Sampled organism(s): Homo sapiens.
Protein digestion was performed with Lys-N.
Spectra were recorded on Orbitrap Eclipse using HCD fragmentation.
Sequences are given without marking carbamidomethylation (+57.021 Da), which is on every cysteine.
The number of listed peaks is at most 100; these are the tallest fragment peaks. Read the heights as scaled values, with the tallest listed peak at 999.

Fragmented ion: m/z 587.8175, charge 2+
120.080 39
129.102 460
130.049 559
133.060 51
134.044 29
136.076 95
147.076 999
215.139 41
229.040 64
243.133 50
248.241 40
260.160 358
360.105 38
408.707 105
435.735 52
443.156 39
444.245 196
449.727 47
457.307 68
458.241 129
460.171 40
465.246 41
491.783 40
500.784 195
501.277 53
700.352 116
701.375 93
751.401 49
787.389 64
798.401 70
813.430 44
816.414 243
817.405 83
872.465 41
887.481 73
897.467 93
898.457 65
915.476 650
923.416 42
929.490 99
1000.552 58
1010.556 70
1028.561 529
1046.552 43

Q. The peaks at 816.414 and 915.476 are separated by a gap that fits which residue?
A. Delta = 99.062; match: valine (V) (residue mass 99.068).

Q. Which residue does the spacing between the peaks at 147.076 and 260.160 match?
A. The spacing of 113.084 matches leucine or isoleucine (L/I), whose residue mass is 113.084.

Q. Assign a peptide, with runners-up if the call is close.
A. KSLKDEDVLQ [99%]

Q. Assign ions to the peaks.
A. 130.049 = y1-NH3; 147.076 = y1; 243.133 = y2-NH3; 260.160 = y2; 360.105 = internal DED; 408.707 = b7++; 444.245 = internal SLKD; 449.727 = b8-NH3++; 457.307 = b4; 458.241 = b8++; 701.375 = b6; 798.401 = b7-H2O; 816.414 = b7; 887.481 = a8; 897.467 = b8-H2O; 898.457 = b8-NH3; 915.476 = b8; 1010.556 = b9-H2O; 1028.561 = b9

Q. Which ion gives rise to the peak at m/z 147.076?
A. What appears at m/z 147.076 is y1, namely the last residue (Q), charge 1+.

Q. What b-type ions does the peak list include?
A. b4, b6, b7, b8 and b9.